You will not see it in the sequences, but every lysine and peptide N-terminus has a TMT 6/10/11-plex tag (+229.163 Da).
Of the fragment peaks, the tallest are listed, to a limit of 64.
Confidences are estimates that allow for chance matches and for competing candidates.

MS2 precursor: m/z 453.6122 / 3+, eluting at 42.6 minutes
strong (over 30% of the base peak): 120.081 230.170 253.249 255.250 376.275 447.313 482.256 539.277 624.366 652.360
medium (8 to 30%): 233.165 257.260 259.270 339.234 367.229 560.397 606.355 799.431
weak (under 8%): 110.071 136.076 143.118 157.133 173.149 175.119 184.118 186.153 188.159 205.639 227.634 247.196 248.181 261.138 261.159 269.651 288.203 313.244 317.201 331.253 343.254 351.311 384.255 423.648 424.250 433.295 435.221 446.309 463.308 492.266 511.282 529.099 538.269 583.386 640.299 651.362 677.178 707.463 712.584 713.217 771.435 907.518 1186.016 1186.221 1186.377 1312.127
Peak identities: 539.277 (b3) | 447.313 (y2) | 624.366 (a4) | 120.081 (imm F) | 482.256 (b2) | 230.170 (intact tag) | 376.275 (y1) | 652.360 (b4) | 560.397 (y3) | 367.229 (b1) | 339.234 (a1) | 233.165 (int IF-CO) | 799.431 (b5) | 771.435 (a5) | 184.118 (b1²⁺) | 707.463 (y4) | 110.071 (imm H) | 511.282 (a3) | 261.159 (int IF) | 261.138 (b3-H2O²⁺)
Leading candidate: HDGIFIAK
How sure: confident
Modifications: only the fixed ones
Molecular formula: C58[13C]8H105N13[15N]2O15
Calculated monoisotopic mass: 1357.8124 Da
Share of listed intensity explained: 68%
Measured neutral mass: 1357.815 Da

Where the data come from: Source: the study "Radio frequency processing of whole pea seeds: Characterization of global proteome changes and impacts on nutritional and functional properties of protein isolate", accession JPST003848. Material from Lathyrus oleraceus subsp. oleraceus was analysed. Sample conditions: material: seed protein isolate. enzyme=trypsin. The experiment used Q Exactive as its mass spectrometer.